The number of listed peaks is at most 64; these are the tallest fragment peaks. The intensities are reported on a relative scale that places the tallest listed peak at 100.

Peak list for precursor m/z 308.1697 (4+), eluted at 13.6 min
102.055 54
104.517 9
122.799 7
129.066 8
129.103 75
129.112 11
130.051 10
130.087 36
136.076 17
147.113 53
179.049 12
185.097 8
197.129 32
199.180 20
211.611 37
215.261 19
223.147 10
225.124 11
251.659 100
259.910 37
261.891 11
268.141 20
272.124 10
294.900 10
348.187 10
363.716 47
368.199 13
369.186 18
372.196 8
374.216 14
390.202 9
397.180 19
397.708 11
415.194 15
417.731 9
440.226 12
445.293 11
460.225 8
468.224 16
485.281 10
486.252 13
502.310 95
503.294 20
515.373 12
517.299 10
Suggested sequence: EREAELGARAK [0.90]
Modified residues: none | Molecular formula: C50H88N18O18 | Taxon: Mus musculus | Neutral mass: 1228.650 Da | Residues the ladder does not order: E1-E3, A4-L6, A8-A10
Interpreted peaks: a1 102.055, internal GA 129.066, y1-H2O 129.103, immonium R 129.112, y1-NH3 130.087, y1 147.113, y4 2+ 223.147, y5 2+ 251.659, b2-H2O 268.141, y7-H2O 2+ 363.716, b3-H2O 397.180, b3 415.194, y4 445.293, b4-H2O 468.224, y5-NH3 485.281, y5 502.310

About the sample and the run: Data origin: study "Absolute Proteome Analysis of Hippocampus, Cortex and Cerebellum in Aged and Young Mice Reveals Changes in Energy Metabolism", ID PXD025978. The sample originates from Mus musculus. Digestion was done with trypsin. The instrument was Q Exactive HF, and the fragmentation method was HCD.